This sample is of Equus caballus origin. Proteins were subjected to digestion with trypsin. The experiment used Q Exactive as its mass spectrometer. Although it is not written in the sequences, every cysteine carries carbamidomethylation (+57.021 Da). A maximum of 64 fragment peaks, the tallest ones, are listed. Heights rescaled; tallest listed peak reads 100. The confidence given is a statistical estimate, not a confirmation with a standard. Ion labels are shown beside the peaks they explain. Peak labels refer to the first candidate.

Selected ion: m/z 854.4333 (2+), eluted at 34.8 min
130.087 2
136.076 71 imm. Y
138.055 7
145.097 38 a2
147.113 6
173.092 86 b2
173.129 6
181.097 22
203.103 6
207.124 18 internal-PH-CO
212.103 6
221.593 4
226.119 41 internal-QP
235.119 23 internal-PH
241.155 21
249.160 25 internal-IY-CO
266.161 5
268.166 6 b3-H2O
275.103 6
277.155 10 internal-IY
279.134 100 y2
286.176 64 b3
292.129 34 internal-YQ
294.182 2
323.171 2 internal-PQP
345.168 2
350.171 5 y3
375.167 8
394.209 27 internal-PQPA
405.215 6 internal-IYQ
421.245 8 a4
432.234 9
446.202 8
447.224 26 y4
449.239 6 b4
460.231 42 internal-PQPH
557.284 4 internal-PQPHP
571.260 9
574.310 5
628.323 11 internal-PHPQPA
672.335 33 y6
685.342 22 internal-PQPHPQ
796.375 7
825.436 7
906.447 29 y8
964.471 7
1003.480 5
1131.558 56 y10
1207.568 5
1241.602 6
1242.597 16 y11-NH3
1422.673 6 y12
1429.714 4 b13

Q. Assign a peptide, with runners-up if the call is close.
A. TAIYQPQPHPQPAPY, probability 0.99

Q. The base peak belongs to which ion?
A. m/z 279.134 represents y2, namely the last 2 residues (PY), charge 1+.

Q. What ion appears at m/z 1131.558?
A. m/z 1131.558 is due to y10, that is, the last 10 residues (PQPHPQPAPY), charge 1+.

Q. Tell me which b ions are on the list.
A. b2, b3, b4 and b13.